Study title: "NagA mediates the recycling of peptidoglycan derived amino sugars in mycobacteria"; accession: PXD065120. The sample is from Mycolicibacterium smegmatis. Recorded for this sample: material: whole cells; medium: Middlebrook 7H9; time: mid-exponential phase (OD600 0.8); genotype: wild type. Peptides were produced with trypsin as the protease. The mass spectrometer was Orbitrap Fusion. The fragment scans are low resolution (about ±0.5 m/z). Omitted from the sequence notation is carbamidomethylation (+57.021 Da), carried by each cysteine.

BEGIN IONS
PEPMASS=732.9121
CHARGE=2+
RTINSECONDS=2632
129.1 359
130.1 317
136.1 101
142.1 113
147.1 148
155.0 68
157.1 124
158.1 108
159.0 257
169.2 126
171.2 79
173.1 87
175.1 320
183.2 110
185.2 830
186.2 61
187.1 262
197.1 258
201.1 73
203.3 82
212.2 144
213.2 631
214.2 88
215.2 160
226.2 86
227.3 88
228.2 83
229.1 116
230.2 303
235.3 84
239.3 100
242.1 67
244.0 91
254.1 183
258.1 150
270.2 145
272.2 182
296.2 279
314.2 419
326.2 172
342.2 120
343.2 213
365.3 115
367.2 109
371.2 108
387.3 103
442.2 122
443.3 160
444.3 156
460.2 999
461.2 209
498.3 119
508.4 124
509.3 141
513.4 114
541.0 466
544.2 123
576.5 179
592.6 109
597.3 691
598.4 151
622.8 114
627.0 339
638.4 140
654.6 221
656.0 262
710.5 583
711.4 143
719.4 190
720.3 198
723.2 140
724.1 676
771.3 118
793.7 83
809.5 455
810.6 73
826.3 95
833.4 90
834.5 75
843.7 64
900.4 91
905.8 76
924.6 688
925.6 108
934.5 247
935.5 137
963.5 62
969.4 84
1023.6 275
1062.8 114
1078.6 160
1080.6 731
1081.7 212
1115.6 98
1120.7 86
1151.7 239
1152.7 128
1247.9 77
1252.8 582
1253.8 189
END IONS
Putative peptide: LVTAGVDVLHPSTR
Confidence: 99%
Formula: C64H109N19O20
Theoretical neutral mass: 1463.8096 Da
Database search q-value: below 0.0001
Species: Mycolicibacterium smegmatis
Observed mass: 1463.810 Da
Peak identities: 460.2 = y4, 185.2 = a2, 1080.6 = y10, 597.3 = y5, 924.6 = y8, 724.1 = parent-H2O++, 213.2 = b2, 710.5 = y6, 1252.8 = y12, 541.0 = y10++, 809.5 = y7, 314.2 = b3, 627.0 = y12++, 175.1 = y1, 296.2 = b3-H2O, 1023.6 = y9, 1151.7 = y11, 1081.7 = y10 iso1, 461.2 = y4 iso1, 1253.8 = y12 iso1, 576.5 = y11++, 443.3 = y4-NH3, 598.4 = y5 iso1, 711.4 = y6 iso1, 638.4 = b7-H2O, 1152.7 = y11 iso1, 157.1 = y1-H2O, 442.2 = b5, 513.4 = a6, 367.2 = b4-H2O, 925.6 = y8 iso1, 810.6 = y7 iso1